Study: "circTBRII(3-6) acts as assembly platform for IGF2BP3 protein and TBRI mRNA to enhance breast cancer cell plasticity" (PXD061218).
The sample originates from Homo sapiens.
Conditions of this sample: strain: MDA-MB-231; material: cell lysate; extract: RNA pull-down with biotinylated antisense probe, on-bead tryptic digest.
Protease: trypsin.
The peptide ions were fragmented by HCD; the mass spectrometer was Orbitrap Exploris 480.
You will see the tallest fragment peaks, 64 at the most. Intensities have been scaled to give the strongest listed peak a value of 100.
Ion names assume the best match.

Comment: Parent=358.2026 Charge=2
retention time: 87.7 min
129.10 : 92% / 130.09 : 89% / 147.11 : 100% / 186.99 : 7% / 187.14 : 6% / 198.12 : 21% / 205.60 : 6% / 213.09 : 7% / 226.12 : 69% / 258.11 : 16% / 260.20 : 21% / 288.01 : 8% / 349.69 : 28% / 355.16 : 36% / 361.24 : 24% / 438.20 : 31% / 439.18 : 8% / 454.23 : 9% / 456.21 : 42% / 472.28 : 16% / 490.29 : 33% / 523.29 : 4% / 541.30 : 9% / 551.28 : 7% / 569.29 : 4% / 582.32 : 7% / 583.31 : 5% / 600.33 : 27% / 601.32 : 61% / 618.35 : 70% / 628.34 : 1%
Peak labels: 129.10 -> y1-18 | 130.09 -> y1-17 | 147.11 -> y1 | 213.09 -> b2 | 258.11 -> internal DAA | 260.20 -> y2 | 349.69 -> parent-17^2 | 355.16 -> b4 | 361.24 -> y3 | 438.20 -> b5-18 | 456.21 -> b5 | 541.30 -> a6 | 551.28 -> b6-18 | 569.29 -> b6 | 600.33 -> y6-18 | 601.32 -> y6-17 | 618.35 -> y6
ID: PDAATIK [80%]
Neutral mass: 714.391 Da